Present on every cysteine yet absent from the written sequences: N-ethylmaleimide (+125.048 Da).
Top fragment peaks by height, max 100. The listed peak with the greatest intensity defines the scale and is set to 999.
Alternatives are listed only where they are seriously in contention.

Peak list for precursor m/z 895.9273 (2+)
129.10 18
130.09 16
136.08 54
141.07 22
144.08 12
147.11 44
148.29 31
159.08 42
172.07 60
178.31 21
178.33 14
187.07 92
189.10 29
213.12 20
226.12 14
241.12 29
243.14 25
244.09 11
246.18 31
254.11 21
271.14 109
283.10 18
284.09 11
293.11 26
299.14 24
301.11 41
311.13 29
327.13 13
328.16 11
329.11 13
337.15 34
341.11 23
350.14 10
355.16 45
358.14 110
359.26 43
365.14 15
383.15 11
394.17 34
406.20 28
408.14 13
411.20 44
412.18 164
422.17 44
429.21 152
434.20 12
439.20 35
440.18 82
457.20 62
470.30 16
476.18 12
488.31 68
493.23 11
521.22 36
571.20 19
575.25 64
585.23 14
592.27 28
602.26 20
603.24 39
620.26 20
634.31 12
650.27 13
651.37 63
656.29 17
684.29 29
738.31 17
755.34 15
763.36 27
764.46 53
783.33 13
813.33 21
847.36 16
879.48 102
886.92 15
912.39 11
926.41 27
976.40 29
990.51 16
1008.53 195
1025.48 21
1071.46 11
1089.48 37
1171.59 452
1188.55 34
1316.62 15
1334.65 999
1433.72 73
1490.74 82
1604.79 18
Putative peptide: GENGVYYEDLYELVK, firm, 99%
Modified residues: none
Elemental formula: C82H119N17O28
Cleavages seen: 13 of 14
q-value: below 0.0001
Measured neutral mass: 1789.840 Da
Interpreted peaks: 1334.65 y10+, 1171.59 y9+, 1008.53 y8+, 429.21 a5+, 358.14 b4+, 271.14 internal-NGV, 879.48 y7+, 187.07 b2+, 1490.74 y12+, 440.18 b5-NH3+, 1433.72 y11+, 488.31 y4+, 651.37 y5+, 457.20 b5+, 172.07 internal-NG, 136.08 imm Y, 764.46 y6+, 147.11 y1+, 359.26 y3+, 159.08 a2+, 301.11 b3+, 603.24 b6-NH3+, 521.22 internal-YEDL, 439.20 b5-H2O+, 246.18 y2+, 406.20 internal-LYE, 592.27 a6+, 293.11 internal-YE, 299.14 internal-YY-CO, 341.11 b4-NH3+, 620.26 b6+, 602.26 b6-H2O+, 571.20 internal-YYED, 129.10 y1-H2O+, 1604.79 y13+, 283.10 b3-H2O+, 130.09 y1-NH3+, 990.51 y8-H2O+, 470.30 y4-H2O+, 755.34 a7+, 886.92 precursor-H2O++, 327.13 internal-YY, 783.33 b7+, 408.14 internal-YED, 144.08 internal-NG-CO, 434.20 internal-NGVY, 244.09 internal-EN, 284.09 b3-NH3+

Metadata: Species listed for the study: Yarrowia lipolytica and Rhodotorula toruloides. Sample details: strain: IFO0880; material: cells; method: label-free data-dependent acquisition, Orbitrap Fusion Lumos. Proteins were subjected to digestion with trypsin. Spectra were acquired by HCD fragmentation.